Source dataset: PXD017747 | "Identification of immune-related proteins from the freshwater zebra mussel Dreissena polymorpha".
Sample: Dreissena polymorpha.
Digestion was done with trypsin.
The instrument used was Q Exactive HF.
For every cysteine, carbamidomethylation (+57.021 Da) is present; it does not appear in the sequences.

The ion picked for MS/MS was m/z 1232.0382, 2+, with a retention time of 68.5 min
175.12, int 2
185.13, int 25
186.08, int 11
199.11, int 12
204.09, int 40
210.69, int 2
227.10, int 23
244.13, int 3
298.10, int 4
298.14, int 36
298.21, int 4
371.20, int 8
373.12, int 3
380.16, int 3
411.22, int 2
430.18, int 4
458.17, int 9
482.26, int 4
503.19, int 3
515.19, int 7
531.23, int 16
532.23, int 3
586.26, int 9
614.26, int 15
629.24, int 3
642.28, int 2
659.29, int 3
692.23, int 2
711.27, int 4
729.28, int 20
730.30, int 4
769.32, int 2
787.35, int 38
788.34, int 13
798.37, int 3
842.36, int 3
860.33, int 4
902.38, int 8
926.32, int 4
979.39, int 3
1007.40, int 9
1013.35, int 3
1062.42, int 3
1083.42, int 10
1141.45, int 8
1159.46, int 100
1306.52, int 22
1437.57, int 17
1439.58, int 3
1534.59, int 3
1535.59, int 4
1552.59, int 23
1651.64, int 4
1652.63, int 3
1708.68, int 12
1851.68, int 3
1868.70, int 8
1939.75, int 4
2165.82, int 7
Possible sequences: {"ALLPEACGVDMFPCDGAQCHSK": "confident, 99%"}
Modifications: only the fixed ones | Elemental formula: C102H159N29O34S4 | Calculated monoisotopic mass: 2462.0487 Da | Precursor error: +5.3 ppm | Share of listed intensity explained: 72% | Bonds covered: 16 of 21 | Precursor neutral mass: 2462.062 Da | Order not shown by the fragments: A1-L2, P4-E5, G16-A17, H20-K22
Explained peaks: b2 = 185.13; PE-28 internal = 199.11; PE internal = 227.10; PEA internal = 298.14; b3 = 298.21; y3 = 371.20; PCD internal = 373.12; LPEA internal = 411.22; PEAC internal = 458.17; PEACG internal = 515.19; y4 = 531.23; PEACGV internal = 614.26; y5-17 = 642.28; y5 = 659.29; y7 = 787.35; y8 = 902.38; y9 = 1062.42; y19^2 = 1083.42; y10-18 = 1141.45; y10 = 1159.46; y11 = 1306.52; y12 = 1437.57; y13-18 = 1534.59; y13-17 = 1535.59; y13 = 1552.59; y14 = 1651.64; y15 = 1708.68; y16-17 = 1851.68; y16 = 1868.70; y17 = 1939.75; y19 = 2165.82